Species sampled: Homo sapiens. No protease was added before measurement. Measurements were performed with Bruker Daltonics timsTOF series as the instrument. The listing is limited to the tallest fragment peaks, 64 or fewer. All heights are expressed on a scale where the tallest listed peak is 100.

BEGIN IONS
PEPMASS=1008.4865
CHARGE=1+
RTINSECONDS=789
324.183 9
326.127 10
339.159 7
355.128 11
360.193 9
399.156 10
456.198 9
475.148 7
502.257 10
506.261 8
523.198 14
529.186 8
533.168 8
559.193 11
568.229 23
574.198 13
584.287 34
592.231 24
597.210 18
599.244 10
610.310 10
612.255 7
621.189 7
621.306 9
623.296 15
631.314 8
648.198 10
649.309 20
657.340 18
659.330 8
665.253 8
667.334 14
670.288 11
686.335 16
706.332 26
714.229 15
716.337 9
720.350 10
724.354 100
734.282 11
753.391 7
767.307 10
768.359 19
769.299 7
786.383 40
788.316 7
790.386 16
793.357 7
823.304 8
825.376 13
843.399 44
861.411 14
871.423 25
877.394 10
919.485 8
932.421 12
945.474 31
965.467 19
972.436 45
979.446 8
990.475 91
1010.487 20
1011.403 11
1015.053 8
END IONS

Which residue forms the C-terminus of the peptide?
Residue: phenylalanine (F).

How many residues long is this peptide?
The peptide is 10 residues long.

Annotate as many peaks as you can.
456.198 = b5, 584.287 = b6, 610.310 = y6, 667.334 = y7, 724.354 = y8, 768.359 = b8-H2O, 786.383 = b8, 843.399 = b9, 871.423 = y9, 990.475 = precursor-H2O

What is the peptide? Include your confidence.
1. HFGGGKTTGF 99%

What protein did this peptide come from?
Small ribosomal subunit protein eS24 (RPS24, P62847), residues 63 to 72.

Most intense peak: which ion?
Peak m/z 724.354 -> y8: the last 8 residues (GGGKTTGF), charge 1+.

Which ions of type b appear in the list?
b5, b6, b8 and b9.

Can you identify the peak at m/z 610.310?
Ion y6 is the peak at m/z 610.310: the last 6 residues (GKTTGF), charge 1+.